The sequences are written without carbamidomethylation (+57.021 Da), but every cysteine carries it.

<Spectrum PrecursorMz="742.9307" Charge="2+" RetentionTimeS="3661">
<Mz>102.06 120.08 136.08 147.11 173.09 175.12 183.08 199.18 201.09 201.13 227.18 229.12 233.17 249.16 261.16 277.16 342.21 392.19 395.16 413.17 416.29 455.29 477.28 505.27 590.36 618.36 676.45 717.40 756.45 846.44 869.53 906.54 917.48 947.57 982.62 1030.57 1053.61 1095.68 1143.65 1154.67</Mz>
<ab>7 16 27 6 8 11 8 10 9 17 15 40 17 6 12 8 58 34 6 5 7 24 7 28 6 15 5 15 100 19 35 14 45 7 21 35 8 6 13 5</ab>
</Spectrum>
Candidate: DILLLAESNLVER
Est. probability: 99%
Calculated monoisotopic mass: 1483.8246 Da | Backbone bonds with an ion: 7 of 12 | Source protein: DeoR/GlpR family DNA-binding transcription regulator (RAK27_03885, A0AAW9K3I5) | Protein's organism: Carnobacterium maltaromaticum | Neutral mass: 1483.847 Da
Interpreted peaks: y(1) (175.12); y(6) (717.40); y(7) (846.44); y(8) (917.48); y(9) (1030.57); y(10) (1143.65); b(2) (229.12); b(3) (342.21); b(4) (455.29); a(2) (201.13); E immonium (102.06)

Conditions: Recorded for this sample: material: bacterial cells; medium: meat simulation medium; time: exponential growth phase. Cleaved with trypsin. The fragmentation method was HCD, and the measurements were made on Q Exactive HF-X.